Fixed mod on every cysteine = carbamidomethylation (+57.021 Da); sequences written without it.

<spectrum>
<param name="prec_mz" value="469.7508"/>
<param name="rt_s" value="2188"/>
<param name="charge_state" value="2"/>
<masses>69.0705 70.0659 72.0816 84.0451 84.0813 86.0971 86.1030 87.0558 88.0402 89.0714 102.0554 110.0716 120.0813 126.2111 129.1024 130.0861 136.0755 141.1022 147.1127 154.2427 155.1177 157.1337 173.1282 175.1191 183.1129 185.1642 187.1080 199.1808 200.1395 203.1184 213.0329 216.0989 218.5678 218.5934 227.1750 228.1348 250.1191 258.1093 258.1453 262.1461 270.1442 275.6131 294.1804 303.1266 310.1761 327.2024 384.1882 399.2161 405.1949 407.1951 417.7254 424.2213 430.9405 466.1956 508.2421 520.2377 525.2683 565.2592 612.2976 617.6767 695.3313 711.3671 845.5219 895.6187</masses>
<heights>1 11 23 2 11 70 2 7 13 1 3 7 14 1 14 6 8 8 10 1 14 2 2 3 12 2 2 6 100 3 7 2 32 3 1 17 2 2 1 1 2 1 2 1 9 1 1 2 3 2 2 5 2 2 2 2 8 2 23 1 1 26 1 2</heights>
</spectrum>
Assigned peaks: 147.1127 y1 +K | 310.1761 y2 +Y | 424.2213 y3 +N | 525.2683 y4 +T | 612.2976 y5 +S | 711.3671 y6 +V | 228.1348 b2 +NI | 327.2024 b3 +V | 129.1024 y1-H2O | 130.0861 y1-NH3 | 407.1951 y3-NH3 | 508.2421 y4-NH3 | 87.0558 a1 | 200.1395 a2 | 187.1080 int. VS | 216.0989 int. TN | 466.1956 int. STNY | 72.0816 immonium V | 84.0813 immonium K-NH3 | 86.0971 immonium L/I | 136.0755 immonium Y
What it could be:
1. NIVSTNYK (prob. 99%)
Formula: C41H67N11O14
Calculated mass: 937.4869 Da
Precursor error: +0.2 ppm
Intensity explained: 66%
Cleavages seen: 6 of 7
Measured neutral mass: 937.487 Da
Order taken from the database: N1-I2

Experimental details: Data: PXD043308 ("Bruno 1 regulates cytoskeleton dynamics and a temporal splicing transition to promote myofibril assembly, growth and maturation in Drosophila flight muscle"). Biological source: Drosophila melanogaster. Conditions of this sample: material: flight muscle. Proteins were subjected to digestion with trypsin. Mass spectrometer: Q Exactive HF. Fragmentation method: HCD.